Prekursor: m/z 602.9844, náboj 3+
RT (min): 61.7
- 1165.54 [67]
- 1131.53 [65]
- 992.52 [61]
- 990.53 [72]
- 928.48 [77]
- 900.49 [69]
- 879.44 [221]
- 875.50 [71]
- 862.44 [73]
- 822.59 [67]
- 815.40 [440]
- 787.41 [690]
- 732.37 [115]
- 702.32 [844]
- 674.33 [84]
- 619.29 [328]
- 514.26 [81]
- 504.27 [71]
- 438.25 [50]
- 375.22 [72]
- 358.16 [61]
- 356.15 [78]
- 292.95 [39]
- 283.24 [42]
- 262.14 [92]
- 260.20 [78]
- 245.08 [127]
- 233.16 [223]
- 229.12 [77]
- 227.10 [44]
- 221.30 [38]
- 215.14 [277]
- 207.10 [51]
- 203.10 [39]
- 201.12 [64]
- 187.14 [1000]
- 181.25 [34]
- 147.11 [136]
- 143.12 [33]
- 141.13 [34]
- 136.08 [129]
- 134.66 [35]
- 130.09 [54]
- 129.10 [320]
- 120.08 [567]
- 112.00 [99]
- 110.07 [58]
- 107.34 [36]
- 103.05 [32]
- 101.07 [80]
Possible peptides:
* RVEEMGIIFIDEIDK, probability 0.99
Modifications: none; Formula: C80H131N19O26S; Cleavages seen: 10 of 14; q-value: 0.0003; Order not shown by the fragments: R1-E4, M5-G6
Peak assignments:
* 120.08 = b2-NH3++
* 129.10 = y1-H2O
* 130.09 = y1-NH3
* 147.11 = y1
* 201.12 = internal VE-CO
* 229.12 = internal VE
* 245.08 = internal DE
* 262.14 = y2
* 358.16 = internal VEE
* 375.22 = y3
* 504.27 = y4
* 514.26 = b4
* 619.29 = y5
* 674.33 = a6
* 702.32 = b6
* 732.37 = y6
* 787.41 = a7
* 815.40 = b7
* 879.44 = y7
* 900.49 = a8
* 928.48 = b8
* 992.52 = y8

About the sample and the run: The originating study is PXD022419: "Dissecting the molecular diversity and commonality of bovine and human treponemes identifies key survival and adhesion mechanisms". Experimental condition: organism: Treponema pedis; material: cell pellet. Cleavage enzyme: trypsin. Analysis was carried out on Q Exactive.